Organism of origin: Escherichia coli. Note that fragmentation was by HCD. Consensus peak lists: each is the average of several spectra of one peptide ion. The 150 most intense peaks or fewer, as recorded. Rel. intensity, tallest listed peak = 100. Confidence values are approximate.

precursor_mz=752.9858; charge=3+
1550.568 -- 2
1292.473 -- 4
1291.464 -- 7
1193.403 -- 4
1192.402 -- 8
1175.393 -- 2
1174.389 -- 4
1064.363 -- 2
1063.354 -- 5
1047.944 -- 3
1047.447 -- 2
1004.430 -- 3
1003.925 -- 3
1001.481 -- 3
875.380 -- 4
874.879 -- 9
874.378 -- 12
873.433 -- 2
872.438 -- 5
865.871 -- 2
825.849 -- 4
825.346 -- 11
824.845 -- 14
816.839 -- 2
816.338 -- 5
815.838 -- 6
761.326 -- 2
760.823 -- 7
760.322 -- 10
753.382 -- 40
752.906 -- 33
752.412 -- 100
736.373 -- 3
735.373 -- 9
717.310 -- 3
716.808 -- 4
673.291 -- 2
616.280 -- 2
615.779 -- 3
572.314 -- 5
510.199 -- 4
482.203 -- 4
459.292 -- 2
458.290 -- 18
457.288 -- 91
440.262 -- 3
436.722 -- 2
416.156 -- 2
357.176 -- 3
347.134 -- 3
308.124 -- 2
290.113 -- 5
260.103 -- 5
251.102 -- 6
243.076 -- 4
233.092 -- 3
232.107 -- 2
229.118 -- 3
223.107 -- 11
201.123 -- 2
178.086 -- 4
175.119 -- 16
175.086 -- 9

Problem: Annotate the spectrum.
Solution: 175.119 (y1 +R), 457.288 (y4 +PGK), 572.314 (y5 +D), 735.373 (y6 +Y), 872.438 (y7 +H), 436.722 (y7++), 1001.481 (y8 +E), 615.779 (y10++ +ND), 673.291 (y11++ +D), 716.808 (y12++ +S), 760.322 (y13++ +S), 824.845 (y14++ +E), 874.378 (y15++ +V), 1003.925 (y17++ +GW[+15.9949]), 1047.447 (y18++ +S), 251.102 (b2 +YS), 308.124 (b3 +G), 510.199 (b4 +W[+15.9949]), 440.262 (y4-NH3), 815.838 (y14-H2O++), 865.871 (y15-NH3++), 233.092 (b2-H2O), 290.113 (b3-H2O), 223.107 (a2), 482.203 (a4), 201.123 (int. VE-CO), 229.118 (int. VE), 232.107 (int. GW[+15.9949]-CO), 260.103 (int. GW[+15.9949]), 347.134 (int. SGW[+15.9949]), 416.156 (int. HYD), 458.290 (y4 isotope), 459.292 (y4 2nd isotope), 616.280 (y10++ isotope), 717.310 (y12++ isotope), 736.373 (y6 isotope), 760.823 (y13++ isotope), 761.326 (y13++ 2nd isotope), 816.338 (y14-H2O++ isotope), 816.839 (y14-H2O++ 2nd isotope), 825.346 (y14++ isotope), 825.849 (y14++ 2nd isotope), 873.433 (y7 isotope), 874.879 (y15++ isotope), 875.380 (y15++ 2nd isotope), 1004.430 (y17++ isotope), 1047.944 (y18++ isotope)

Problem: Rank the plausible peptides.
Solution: {"YSGW[+15.9949]VESSDNDEHYDPGKR": 0.99}

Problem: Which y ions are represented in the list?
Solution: y1, y4, y5, y6, y7, y8, y10, y11, y12, y13, y14, y15, y17 and y18.

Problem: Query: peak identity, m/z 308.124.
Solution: Peak m/z 308.124 -> b3: the first 3 residues (YSG), charge 1+.

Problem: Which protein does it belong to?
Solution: Protease 7 (ompT, P09169), residues 220 to 238.